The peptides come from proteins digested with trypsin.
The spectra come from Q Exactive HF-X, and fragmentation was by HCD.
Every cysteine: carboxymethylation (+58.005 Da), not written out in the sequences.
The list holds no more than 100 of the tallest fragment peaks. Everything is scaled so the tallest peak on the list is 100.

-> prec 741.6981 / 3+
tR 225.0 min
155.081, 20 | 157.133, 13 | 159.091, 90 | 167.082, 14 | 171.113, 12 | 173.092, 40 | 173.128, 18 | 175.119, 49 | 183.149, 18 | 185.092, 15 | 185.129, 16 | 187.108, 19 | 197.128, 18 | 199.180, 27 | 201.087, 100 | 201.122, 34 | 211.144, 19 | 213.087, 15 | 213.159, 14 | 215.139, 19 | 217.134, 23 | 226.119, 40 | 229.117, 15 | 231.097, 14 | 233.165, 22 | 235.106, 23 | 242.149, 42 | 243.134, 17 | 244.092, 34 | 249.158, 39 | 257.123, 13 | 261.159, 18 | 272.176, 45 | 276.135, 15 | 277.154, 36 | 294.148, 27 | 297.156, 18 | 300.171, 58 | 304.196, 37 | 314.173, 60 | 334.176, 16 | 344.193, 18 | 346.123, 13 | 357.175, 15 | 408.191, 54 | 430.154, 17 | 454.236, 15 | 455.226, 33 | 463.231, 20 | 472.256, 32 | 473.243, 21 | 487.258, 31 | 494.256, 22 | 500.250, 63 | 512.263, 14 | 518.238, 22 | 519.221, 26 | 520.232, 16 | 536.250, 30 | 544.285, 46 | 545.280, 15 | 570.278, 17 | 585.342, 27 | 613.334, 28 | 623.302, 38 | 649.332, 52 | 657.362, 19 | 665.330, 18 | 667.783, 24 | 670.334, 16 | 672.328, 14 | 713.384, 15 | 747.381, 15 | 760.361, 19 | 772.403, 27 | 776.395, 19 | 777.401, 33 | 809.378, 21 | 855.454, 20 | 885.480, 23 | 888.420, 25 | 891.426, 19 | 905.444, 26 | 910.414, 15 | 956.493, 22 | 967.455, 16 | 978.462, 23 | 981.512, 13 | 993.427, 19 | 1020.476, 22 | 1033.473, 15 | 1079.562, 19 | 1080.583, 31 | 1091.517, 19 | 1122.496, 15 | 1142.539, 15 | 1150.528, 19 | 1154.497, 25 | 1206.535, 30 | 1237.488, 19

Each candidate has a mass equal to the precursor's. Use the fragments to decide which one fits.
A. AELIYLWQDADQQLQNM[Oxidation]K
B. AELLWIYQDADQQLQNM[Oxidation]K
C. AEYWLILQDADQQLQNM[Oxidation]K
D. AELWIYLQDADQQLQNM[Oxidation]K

Answer: D (AELWIYLQDADQQLQNM[Oxidation]K).

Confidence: 0.99
Fragment matches: [(201.087, "b2"), (159.091, "Imm-W"), (500.250, "b4"), (314.173, "b3"), (408.191, "y3"), (649.332, "y5"), (173.092, "a2"), (777.401, "y6"), (472.256, "a4"), (536.250, "y4"), (1206.535, "y10"), (613.334, "b5"), (585.342, "a5"), (294.148, "y2"), (519.221, "y4-NH3"), (905.444, "y7"), (888.420, "y7-NH3"), (518.238, "y4-H2O"), (1020.476, "y8"), (463.231, "internal WIY"), (776.395, "b6"), (1091.517, "y9"), (760.361, "y6-NH3"), (344.193, "y3-CH4SO"), (430.154, "internal QDAD"), (357.175, "internal LQD"), (276.135, "y2-H2O"), (1142.539, "y10-CH4SO")]